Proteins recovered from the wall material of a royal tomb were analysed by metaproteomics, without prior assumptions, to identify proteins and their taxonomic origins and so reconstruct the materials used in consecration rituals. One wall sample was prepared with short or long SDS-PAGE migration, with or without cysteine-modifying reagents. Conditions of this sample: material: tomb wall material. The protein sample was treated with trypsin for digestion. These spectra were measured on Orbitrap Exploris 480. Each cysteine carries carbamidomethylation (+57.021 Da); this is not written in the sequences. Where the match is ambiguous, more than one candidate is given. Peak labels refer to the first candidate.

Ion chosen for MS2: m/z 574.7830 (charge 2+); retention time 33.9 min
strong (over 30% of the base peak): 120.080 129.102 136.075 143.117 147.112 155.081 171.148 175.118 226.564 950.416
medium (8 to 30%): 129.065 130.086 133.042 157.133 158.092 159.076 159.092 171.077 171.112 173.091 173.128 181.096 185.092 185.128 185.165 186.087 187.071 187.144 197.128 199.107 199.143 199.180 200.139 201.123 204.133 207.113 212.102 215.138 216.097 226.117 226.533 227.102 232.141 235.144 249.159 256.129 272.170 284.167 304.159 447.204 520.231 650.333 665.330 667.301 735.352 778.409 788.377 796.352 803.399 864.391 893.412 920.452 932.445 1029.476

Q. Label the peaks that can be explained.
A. 175.118 (y1+ +R), 304.159 (y2+ +E), 520.231 (y4+ +SE), 667.301 (y5+ +F), 796.352 (y6+ +E), 893.412 (y7+ +P), 447.204 (y7++), 950.416 (y8+ +G), 199.143 (b2+ +VV), 158.092 (y1-NH3+), 171.148 (a2+), 120.080 (imm. F)

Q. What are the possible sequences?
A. VVGPEFSEER
How sure: secure, 99%
Could also be: none found

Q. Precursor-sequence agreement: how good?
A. The m/z should be 574.7828 in theory, so the error is +0.4 ppm.

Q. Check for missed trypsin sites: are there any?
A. Count: 0.